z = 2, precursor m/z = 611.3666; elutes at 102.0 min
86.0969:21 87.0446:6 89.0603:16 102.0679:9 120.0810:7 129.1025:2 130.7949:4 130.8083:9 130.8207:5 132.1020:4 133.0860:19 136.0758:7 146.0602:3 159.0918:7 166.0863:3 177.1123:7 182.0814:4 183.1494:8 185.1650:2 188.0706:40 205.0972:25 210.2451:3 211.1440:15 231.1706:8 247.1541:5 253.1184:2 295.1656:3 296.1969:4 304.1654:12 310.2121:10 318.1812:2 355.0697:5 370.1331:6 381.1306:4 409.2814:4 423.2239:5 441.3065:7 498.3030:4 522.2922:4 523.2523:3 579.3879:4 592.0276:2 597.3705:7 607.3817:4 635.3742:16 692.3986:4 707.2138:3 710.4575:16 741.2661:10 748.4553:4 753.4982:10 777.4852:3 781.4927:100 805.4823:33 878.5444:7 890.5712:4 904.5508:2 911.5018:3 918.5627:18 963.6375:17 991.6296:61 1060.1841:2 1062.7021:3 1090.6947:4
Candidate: IPEPVVIGIVW
Estimated probability: 0.99
Chemical formula: C61H96N12O14
Intensity explained: 29%
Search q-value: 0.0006
Source protein: eIF5-mimic protein 2 (BZW1, Q7L1Q6)
Taxon: Homo sapiens
Order not fixed by the main ion series: I1-P2, E3-V6
Assigned peaks:
m/z 86.0969: Imm-L/I
m/z 159.0918: Imm-W
m/z 183.1494: a2+
m/z 205.0972: y1+
m/z 211.1440: b2+
m/z 296.1969: internal PVV
m/z 304.1654: y2+
m/z 409.2814: internal PVVI
m/z 423.2239: internal PEPV
m/z 522.2922: internal PEPVV
m/z 579.3879: internal PVVIGI
m/z 607.3817: a6+
m/z 635.3742: b6+
m/z 748.4553: b7+
m/z 777.4852: a8+
m/z 805.4823: b8+
m/z 890.5712: a9+
m/z 918.5627: b9+

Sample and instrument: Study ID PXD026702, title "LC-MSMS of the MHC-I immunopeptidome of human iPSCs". organism=Homo sapiens. The sample: strain: Fibro-iPSC; material: cells; treatment: interferon gamma; dose: 40 ng/mL; time: 72 hours; extract: MHC class I immunoprecipitation (W6/32). The experiment did not involve protease digestion of the sample. The instrument in this experiment was Q Exactive HF.